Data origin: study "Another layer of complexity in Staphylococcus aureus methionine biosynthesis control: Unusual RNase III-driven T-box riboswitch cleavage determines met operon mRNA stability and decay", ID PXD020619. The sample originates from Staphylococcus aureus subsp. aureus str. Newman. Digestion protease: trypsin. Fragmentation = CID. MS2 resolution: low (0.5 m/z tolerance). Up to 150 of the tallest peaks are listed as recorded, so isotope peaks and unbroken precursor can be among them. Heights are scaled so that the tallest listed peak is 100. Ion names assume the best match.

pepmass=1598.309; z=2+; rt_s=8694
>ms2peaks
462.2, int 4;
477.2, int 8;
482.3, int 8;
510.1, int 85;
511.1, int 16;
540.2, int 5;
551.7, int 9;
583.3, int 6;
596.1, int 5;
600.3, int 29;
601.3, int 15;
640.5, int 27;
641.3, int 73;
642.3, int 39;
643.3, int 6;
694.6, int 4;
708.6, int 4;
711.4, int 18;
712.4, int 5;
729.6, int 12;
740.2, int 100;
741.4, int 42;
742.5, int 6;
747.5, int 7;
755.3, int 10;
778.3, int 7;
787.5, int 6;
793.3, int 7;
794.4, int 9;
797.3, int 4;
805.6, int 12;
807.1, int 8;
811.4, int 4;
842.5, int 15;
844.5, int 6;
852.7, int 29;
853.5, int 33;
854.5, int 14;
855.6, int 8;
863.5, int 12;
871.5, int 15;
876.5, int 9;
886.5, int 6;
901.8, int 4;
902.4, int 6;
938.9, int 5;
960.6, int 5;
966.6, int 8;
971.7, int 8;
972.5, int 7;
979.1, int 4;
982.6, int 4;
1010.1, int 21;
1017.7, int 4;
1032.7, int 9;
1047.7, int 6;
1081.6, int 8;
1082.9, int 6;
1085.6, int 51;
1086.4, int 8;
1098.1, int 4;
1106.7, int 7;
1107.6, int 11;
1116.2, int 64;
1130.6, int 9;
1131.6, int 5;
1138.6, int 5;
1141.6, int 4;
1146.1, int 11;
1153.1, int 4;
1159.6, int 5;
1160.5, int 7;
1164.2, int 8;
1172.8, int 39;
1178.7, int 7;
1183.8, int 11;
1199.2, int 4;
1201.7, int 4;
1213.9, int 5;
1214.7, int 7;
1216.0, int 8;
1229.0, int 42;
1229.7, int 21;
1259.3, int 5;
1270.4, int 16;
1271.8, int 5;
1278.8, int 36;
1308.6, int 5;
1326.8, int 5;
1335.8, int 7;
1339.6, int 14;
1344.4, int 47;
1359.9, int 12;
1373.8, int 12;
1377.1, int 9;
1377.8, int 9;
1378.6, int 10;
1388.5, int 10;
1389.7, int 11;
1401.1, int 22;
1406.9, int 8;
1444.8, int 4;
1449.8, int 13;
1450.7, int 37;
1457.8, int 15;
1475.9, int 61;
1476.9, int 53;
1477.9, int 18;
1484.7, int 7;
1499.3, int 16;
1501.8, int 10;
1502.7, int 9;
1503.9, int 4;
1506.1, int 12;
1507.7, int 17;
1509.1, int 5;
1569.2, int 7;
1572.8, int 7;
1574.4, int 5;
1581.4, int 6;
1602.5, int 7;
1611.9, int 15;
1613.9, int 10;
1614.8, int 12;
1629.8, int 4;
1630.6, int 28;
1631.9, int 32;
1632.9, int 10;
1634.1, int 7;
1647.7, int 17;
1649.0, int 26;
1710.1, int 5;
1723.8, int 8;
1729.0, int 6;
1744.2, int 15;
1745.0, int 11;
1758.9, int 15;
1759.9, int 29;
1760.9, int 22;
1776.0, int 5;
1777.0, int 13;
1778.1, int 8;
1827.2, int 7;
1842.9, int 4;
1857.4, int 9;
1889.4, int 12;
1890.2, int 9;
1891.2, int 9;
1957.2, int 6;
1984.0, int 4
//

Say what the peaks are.
y5: 600.3
y6: 729.6
y7: 842.5
y9: 1085.6
y12: 1475.9
y14: 1647.7
y21^2: 1229.0
y25^2: 1449.8
b5: 510.1
b6: 641.3
b7: 740.2
b8: 853.5
b9: 966.6
b11: 1178.7
y5-NH3: 583.3
y6-H2O: 711.4
y12-H2O: 1457.8
y13-H2O: 1572.8
y14-H2O: 1629.8
y15-NH3: 1758.9
b11-H2O: 1160.5
a5: 482.3
b5 13C: 511.1
y5 13C: 601.3
b6 13C: 642.3
b7 13C: 741.4
b8 13C: 854.5
y9 13C: 1086.4
y12 13C: 1476.9

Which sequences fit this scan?
(pyro)-QADVIMVLLPDEIQGDVYKNEIEPNLEK - 0.99

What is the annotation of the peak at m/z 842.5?
m/z 842.5 represents y7, namely the last 7 residues (IEPNLEK), charge 1+.